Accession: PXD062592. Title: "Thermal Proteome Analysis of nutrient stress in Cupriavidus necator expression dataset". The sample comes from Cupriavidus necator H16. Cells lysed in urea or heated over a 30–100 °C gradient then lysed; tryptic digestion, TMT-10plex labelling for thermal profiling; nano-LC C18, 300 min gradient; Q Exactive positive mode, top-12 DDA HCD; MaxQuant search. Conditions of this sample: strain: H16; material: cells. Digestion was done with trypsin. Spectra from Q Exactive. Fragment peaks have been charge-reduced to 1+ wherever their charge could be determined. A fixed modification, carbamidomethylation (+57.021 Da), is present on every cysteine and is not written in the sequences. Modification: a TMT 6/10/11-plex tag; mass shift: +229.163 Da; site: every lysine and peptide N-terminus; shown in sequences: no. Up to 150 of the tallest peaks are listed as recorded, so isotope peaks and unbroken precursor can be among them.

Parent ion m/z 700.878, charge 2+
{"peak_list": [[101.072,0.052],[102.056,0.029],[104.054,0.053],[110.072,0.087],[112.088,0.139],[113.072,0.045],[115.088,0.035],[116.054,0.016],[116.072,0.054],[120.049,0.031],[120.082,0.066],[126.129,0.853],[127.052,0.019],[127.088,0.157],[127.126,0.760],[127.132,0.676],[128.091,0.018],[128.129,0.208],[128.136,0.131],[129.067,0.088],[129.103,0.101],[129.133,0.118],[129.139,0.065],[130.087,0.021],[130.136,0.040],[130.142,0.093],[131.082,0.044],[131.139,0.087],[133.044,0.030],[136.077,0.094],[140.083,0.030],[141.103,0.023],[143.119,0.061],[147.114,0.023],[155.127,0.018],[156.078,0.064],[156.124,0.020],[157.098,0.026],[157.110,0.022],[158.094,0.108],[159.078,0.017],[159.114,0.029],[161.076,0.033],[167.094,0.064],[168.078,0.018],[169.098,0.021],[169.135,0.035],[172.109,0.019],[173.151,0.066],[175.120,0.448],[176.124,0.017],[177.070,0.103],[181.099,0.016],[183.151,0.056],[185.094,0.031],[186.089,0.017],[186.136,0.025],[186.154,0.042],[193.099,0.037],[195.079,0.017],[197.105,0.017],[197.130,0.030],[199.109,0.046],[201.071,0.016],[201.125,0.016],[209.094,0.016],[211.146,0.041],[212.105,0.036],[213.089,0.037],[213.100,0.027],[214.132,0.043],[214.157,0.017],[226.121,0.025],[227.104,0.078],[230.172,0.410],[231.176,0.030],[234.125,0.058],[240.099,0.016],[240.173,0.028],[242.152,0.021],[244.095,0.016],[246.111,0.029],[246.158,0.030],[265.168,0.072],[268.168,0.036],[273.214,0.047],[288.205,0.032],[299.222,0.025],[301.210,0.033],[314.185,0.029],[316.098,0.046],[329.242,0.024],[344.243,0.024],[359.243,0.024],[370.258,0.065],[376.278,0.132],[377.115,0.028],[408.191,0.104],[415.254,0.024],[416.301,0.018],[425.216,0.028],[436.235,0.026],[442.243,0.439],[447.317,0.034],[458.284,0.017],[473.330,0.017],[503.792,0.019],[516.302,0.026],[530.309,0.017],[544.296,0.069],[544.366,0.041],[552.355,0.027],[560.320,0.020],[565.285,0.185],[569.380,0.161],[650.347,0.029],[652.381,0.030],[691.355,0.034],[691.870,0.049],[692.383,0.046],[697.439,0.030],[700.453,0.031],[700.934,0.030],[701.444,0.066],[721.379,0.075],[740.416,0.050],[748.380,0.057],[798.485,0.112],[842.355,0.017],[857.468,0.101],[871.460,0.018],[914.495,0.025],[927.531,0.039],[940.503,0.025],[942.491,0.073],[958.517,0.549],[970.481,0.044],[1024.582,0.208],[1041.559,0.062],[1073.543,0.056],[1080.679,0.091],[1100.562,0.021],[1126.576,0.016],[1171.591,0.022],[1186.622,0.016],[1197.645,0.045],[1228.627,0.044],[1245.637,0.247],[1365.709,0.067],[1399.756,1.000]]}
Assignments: 102.056 = immonium E, 104.054 = immonium M, 112.088 = immonium R-NH3, 126.129 = tag reporter, 127.126 = tag reporter, 127.132 = tag reporter, 128.129 = tag reporter, 128.136 = tag reporter, 129.133 = tag reporter, 129.139 = tag reporter, 130.136 = tag reporter, 130.142 = tag reporter, 131.139 = tag reporter, 157.110 = y1-H2O, 158.094 = y1-NH3, 175.120 = y1, 176.124 = y1 isotope, 230.172 = cleaved tag, 231.176 = cleaved tag isotope, 273.214 = a1, 301.210 = b1, 415.254 = b2, 442.243 = y4-NH3, 516.302 = a3, 530.309 = y5, 544.296 = b3, 691.870 = precursor-H2O^2, 692.383 = precursor-NH3^2, 740.416 = b5, 857.468 = y8, 871.460 = b6, 914.495 = a7, 942.491 = b7, 1041.559 = b8, 1100.562 = y10
Best hit: ANEPVMAVANR
Confidence: confident, 98%
Mods: only the fixed ones
Chemical formula: C56[13C]4H102N17[15N]O18S
Theoretical neutral mass: 1399.7445 Da
Matched intensity: 44%
Bond coverage: 8 of 10
Taxon: Cupriavidus necator
Neutral mass: 1399.741 Da
Residues whose order the peaks leave open: P4-V5, A9-N10